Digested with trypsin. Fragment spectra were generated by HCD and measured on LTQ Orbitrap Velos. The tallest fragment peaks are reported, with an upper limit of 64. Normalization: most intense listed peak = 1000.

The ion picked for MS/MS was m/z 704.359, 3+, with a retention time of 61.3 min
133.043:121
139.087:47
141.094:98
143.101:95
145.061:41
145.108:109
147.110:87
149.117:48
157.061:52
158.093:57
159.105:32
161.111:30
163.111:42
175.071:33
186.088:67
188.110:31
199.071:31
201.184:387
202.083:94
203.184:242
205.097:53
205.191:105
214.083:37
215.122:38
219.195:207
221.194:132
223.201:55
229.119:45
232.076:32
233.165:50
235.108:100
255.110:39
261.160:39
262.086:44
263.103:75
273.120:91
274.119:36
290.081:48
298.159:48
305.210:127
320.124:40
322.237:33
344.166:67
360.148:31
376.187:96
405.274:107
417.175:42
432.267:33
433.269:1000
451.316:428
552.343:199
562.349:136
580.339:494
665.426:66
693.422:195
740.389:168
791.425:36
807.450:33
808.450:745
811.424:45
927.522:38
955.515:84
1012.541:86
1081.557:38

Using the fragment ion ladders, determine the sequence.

The precursor's neutral mass is 2110.055 Da, given m/z 704.359 and charge 3+.

y ions read from the C-terminal end; the starting point is water plus a proton (19.018):
y1 451.316: +432.298 = K(+304.21)
y3 740.389: +289.073 = perhaps C(+57.02) + E (order unknown)
y4 811.424: +71.035 = A
From the end of the y ladder to the whole peptide (MH+): 1299.64 = unidentified residues

Series: b; read from: N-terminus; start: a proton (1.007):
b1 433.269: +432.262 = Q with the terminal +304.21
b2 580.339: +147.070 = F
b3 693.422: +113.083 = L/I
b4 808.450: +115.028 = D
b5 955.515: +147.065 = F
b6 1012.541: +57.026 = G

Between the cleavages of b 1012.541 and y 811.424, by the precursor mass: 288.10 = perhaps C(+57.02) + Q (order unknown)

What the steps support is [+304.2054]-QFLDFG[288.10 Da]A[289.073 Da]K[+304.2054]; they leave the rest open. Any L could be I.

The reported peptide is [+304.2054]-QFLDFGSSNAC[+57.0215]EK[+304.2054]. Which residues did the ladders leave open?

SSN weighs 288.107, for the gap of 288.10.
C[+57.0215]E weighs 289.073, for the gap of 289.073.
Whole peptide: calculated 2110.061 Da, measured 2110.055.

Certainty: 0.99
Annotation:
C(cam) immonium: 133.043
internal GS: 145.061
internal SS-H2O: 157.061
internal NA-CO: 158.093
internal SS: 175.071
internal NA: 186.088
internal SN: 202.083
internal FG: 205.097
internal LD: 229.119
internal AC[+57.0215]: 232.076
internal FL-CO: 233.165
internal DF-CO: 235.108
internal SNA-H2O: 255.110
internal FL: 261.160
internal C[+57.0215]E-CO: 262.086
internal DF: 263.103
internal SNA: 273.120
internal SNA isotope: 274.119
internal C[+57.0215]E: 290.081
cleaved tag: 305.210
internal DFG: 320.124
internal SSNA: 360.148
internal FLD: 376.187
a1: 405.274
b1: 433.269
y1: 451.316
a2: 552.343
y2-H2O: 562.349
b2: 580.339
a3: 665.426
b3: 693.422
y3: 740.389
b4-NH3: 791.425
b4: 808.450
y4: 811.424
a5: 927.522
b5: 955.515
b6: 1012.541
b7-H2O: 1081.557